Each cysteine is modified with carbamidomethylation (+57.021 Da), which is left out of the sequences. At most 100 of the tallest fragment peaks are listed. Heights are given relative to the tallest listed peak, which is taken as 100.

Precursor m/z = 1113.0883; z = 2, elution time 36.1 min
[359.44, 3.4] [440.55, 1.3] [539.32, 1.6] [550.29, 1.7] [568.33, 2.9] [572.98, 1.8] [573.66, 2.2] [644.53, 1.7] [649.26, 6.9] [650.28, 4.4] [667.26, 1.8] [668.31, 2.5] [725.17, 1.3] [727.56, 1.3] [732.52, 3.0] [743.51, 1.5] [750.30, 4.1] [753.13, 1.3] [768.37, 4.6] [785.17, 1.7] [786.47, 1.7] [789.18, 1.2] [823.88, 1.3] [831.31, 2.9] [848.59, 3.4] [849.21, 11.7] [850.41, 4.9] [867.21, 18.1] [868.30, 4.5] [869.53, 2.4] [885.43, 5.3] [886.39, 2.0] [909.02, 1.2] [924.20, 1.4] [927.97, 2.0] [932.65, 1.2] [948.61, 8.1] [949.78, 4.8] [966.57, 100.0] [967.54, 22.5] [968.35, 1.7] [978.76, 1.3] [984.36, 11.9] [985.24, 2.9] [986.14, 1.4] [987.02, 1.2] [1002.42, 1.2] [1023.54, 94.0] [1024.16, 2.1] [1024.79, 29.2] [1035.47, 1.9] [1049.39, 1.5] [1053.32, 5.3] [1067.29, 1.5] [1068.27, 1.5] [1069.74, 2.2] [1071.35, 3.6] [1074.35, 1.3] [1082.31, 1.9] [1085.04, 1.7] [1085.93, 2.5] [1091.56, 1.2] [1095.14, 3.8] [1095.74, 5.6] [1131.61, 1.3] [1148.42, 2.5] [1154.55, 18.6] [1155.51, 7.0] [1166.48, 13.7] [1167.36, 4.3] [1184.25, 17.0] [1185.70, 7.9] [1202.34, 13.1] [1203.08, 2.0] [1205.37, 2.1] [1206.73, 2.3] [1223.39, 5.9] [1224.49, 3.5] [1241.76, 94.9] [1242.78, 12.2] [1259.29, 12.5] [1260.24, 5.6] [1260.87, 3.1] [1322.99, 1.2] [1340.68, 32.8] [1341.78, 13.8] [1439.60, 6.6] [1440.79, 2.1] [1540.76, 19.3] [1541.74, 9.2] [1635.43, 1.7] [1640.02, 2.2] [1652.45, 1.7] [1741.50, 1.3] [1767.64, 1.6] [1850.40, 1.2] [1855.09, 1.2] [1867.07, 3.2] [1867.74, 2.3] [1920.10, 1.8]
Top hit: EQLGGTVTVVSMGPPQADVALR
Probability correct: 0.99
Close rivals: nothing close
Precursor error: +4.4 ppm | Explained intensity: 69% | Backbone bonds with an ion: 10 of 21 | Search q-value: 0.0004 | Protein: Electron transfer flavoprotein small subunit (acrB_2, A0A136WBL4) | Measured neutral mass: 2224.162 Da | Stretches of unproven order: E1-L3, G4-T6, P14-V19, A20-R22
Peaks accounted for: 966.57 -> y9, 1241.76 -> y12, 1023.54 -> y10, 1340.68 -> y13, 1540.76 -> y15, 1154.55 -> y11, 867.21 -> b9-H2O, 1341.78 -> y13 iso1, 1202.34 -> b12, 1259.29 -> b13, 1242.78 -> y12 iso1, 984.36 -> b10, 1541.74 -> y15 iso1, 948.61 -> y9-H2O, 1185.70 -> b12-NH3, 1155.51 -> y11 iso1, 1439.60 -> y14, 1260.24 -> b13 iso1, 885.43 -> b9, 949.78 -> y9-H2O iso1, 768.37 -> b8-H2O, 1071.35 -> b11, 359.44 -> y3, 1867.07 -> b19, 985.24 -> b10 iso1, 568.33 -> b6-H2O, 668.31 -> b7-NH3, 1640.02 -> y16, 1440.79 -> y14 iso1, 927.97 -> y19²⁺, 886.39 -> b9 iso1

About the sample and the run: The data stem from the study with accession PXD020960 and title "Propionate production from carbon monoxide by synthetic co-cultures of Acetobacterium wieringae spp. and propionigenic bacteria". The study covers Acetobacterium wieringae and Anaerotignum neopropionicum DSM 3847. Peptides were produced with trypsin as the protease. Spectra were recorded on LTQ Orbitrap using CID fragmentation. Fragments were measured at unit resolution, so match them within 0.5 m/z.